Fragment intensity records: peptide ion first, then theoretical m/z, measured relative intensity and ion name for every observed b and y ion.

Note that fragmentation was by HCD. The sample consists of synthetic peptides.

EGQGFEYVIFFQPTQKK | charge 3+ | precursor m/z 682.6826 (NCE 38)
147.113; 12 <y1>,
187.071; 5 <b2>,
275.208; 12 <y2>,
301.187; 5 <y5²⁺>,
315.130; 4 <b3>,
372.151; 2 <b4>,
403.266; 9 <y3>,
438.751; 3 <y7²⁺>,
504.314; 8 <y4>,
512.285; 7 <y8²⁺>,
568.827; 5 <y9²⁺>,
601.367; 100 <y5>,
699.893; 4 <y11²⁺>,
729.425; 7 <y6>,
811.326; 3 <b7>,
876.494; 29 <y7>,
1023.562; 39 <y8>,
1136.646; 24 <y9>,
1235.715; 5 <y10>,
1398.778; 3 <y11>

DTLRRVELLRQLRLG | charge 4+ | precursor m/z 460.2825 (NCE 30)
189.123; 33 <y2>,
217.082; 17 <b2>,
321.688; 48 <b5²⁺>,
345.224; 29 <y3>,
418.254; 83 <b10³⁺>,
428.280; 36 <y7²⁺>,
435.743; 69 <b7²⁺>,
451.621; 45 <y11³⁺>,
458.309; 51 <y4>,
460.941; 52 <b11³⁺>,
484.822; 100 <y8²⁺>,
492.285; 71 <b8²⁺>,
498.635; 36 <b12³⁺>,
548.827; 28 <b9²⁺>,
549.343; 86 <y9²⁺>,
586.367; 54 <y5>,
598.877; 57 <y10²⁺>

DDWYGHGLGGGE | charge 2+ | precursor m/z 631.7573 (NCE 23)
148.060; 100 <y1>,
205.082; 32 <y2>,
231.061; 13 <b2>,
262.103; 14 <y3>,
319.125; 30 <y4>,
417.140; 34 <b3>,
489.230; 16 <y6>,
516.730; 52 <y10²⁺>,
580.204; 9 <b4>,
683.311; 58 <y8>,
831.306; 7 <b7>,
846.374; 61 <y9>,
944.390; 39 <b8>,
1032.453; 16 <y10>,
1058.433; 12 <b10>

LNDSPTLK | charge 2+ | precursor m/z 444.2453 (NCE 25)
147.113; 11 <y1>,
228.134; 40 <b2>,
229.652; 1 <y4²⁺>,
260.197; 6 <y2>,
273.168; 1 <y5²⁺>,
330.682; 1 <y6²⁺>,
343.161; 9 <b3>,
361.245; 4 <y3>,
387.703; 5 <y7²⁺>,
430.193; 2 <b4>,
458.297; 39 <y4>,
527.246; 1 <b5>,
545.329; 34 <y5>,
628.294; 2 <b6>,
660.356; 100 <y6>,
741.378; 1 <b7>,
774.399; 92 <y7>

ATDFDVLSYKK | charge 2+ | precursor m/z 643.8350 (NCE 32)
147.113; 26 <y1>,
173.092; 60 <b2>,
275.208; 39 <y2>,
288.119; 53 <b3>,
369.231; 2 <y6²⁺>,
426.745; 3 <y7²⁺>,
435.187; 5 <b4>,
438.271; 31 <y3>,
500.279; 28 <y8²⁺>,
525.303; 78 <y4>,
550.214; 19 <b5>,
557.793; 35 <y9²⁺>,
608.316; 40 <y10²⁺>,
638.387; 86 <y5>,
649.283; 8 <b6>,
737.456; 63 <y6>,
762.367; 2 <b7>,
849.399; 1 <b8>,
852.483; 100 <y7>,
999.551; 66 <y8>,
1114.578; 97 <y9>,
1215.626; 7 <y10>

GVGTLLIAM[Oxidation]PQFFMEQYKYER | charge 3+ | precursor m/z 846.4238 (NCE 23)
157.097; 6 <b2>,
175.119; 9 <y1>,
214.119; 6 <b3>,
315.166; 11 <b4>,
428.250; 18 <b5>,
541.334; 20 <b6>,
654.419; 17 <b7>,
725.456; 8 <b8>,
906.908; 58 <y13²⁺>,
942.426; 100 <y14²⁺>,
998.968; 96 <y15²⁺>,
1055.510; 80 <y16²⁺>,
1112.052; 30 <y17²⁺>,
1191.087; 12 <y19²⁺>

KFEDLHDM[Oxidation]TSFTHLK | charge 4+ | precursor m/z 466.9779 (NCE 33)
147.113; 82 <y1>,
199.132; 21 <y3²⁺>,
249.655; 22 <y4²⁺>,
260.197; 72 <y2>,
276.171; 10 <b2>,
323.190; 19 <y5²⁺>,
366.706; 13 <y6²⁺>,
397.256; 71 <y3>,
443.209; 61 <b7²⁺>,
449.224; 30 <y11³⁺>,
498.303; 100 <y4>,
516.726; 20 <b8²⁺>,
520.240; 52 <b4>,
548.261; 14 <y9²⁺>,
610.766; 17 <b10²⁺>,
616.790; 24 <y10²⁺>,
633.324; 16 <b5>,
645.372; 78 <y5>,
730.846; 30 <y12²⁺>,
732.404; 34 <y6>,
795.367; 22 <y13²⁺>

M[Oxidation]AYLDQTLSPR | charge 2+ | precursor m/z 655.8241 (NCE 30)
175.119; 15 <y1>,
219.080; 61 <b2>,
272.172; 32 <y2>,
359.204; 37 <y3>,
382.143; 56 <b3>,
472.288; 14 <y4>,
573.336; 21 <y5>,
701.394; 40 <y6>,
816.421; 76 <y7>,
929.505; 100 <y8>,
1092.568; 71 <y9>,
1163.605; 15 <y10>

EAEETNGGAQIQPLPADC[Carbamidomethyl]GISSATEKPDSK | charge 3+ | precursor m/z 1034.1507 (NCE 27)
147.113; 1 <y1>,
201.087; 7 <b2>,
234.145; 13 <y2>,
330.130; 10 <b3>,
446.225; 21 <y4>,
459.172; 7 <b4>,
481.743; 1 <y9²⁺>,
525.259; 7 <y10²⁺>,
560.220; 5 <b5>,
574.320; 10 <y5>,
610.312; 4 <y12²⁺>,
674.263; 4 <b6>,
690.327; 8 <y13²⁺>,
703.362; 2 <y6>,
731.284; 2 <b7>,
747.841; 5 <y14²⁺>,
783.359; 4 <y15²⁺>,
788.306; 2 <b8>,
804.410; 6 <y7>,
831.886; 100 <y16²⁺>,
859.343; 5 <b9>,
875.447; 4 <y8>,
888.428; 6 <y17²⁺>,
936.954; 82 <y18²⁺>,
962.479; 5 <y9>,
987.401; 10 <b10>,
1000.983; 21 <y19²⁺>,
1049.511; 14 <y10>,
1057.525; 16 <y20²⁺>,
1100.485; 11 <b11>,
1121.555; 11 <y21²⁺>,
1157.073; 8 <y22²⁺>,
1162.595; 2 <y11>,
1185.584; 12 <y23²⁺>,
1214.095; 21 <y24²⁺>,
1228.544; 9 <b12>,
1271.116; 18 <y25²⁺>,
1321.640; 15 <y26²⁺>,
1379.647; 6 <y13>,
1438.681; 5 <b14>,
1494.674; 1 <y14>,
1565.711; 2 <y15>,
1662.764; 16 <y16>,
1872.901; 7 <y18>